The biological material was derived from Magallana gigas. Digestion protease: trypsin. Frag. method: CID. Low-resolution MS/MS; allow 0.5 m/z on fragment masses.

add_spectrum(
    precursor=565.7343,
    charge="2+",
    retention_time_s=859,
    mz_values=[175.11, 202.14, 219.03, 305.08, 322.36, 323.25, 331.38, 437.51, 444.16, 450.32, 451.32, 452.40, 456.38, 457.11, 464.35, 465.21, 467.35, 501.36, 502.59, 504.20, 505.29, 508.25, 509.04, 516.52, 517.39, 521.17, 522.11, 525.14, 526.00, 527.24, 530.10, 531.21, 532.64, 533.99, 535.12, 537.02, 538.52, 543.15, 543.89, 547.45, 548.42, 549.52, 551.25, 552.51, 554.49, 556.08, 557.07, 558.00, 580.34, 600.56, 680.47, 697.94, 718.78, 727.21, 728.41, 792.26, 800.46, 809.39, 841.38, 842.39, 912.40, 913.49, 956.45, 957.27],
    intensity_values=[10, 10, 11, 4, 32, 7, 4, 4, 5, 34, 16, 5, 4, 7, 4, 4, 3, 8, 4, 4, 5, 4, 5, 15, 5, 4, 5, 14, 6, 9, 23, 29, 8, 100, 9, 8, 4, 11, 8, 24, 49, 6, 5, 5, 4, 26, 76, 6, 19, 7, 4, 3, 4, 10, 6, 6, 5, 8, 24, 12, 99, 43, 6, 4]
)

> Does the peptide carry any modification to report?
Reportable modification: yes; oxidation on M2 and oxidation on M5.

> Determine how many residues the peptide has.
Peptide length = 9 residues.

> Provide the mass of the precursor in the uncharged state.
From (m/z − 1.00728) × 2 we get 1129.454 Da.

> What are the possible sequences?
AM(+15.99)ANM(+15.99)EEFR
P(correct): 0.99

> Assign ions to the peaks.
y1 = 175.11 | b2 = 219.03 | y2-NH3 = 305.08 | y2 = 322.36 | y8^2 = 530.10 | b5 = 551.25 | precursor-H2O^2 = 557.07 | y4 = 580.34 | y5 = 727.21 | b7-NH3 = 792.26 | b7 = 809.39 | y6 = 841.38 | y6 isotope = 842.39 | y7 = 912.40 | y7 isotope = 913.49 | b8 = 956.45 | b8 isotope = 957.27

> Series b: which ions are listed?
b2, b5, b7 and b8.

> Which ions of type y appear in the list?
y1, y2, y4, y5, y6, y7 and y8.

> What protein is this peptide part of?
Dynein beta chain, ciliary (CGI_10005381, K1PAG1), residues 3779 to 3787 (shared; other genes: 1).

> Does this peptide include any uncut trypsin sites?
Zero.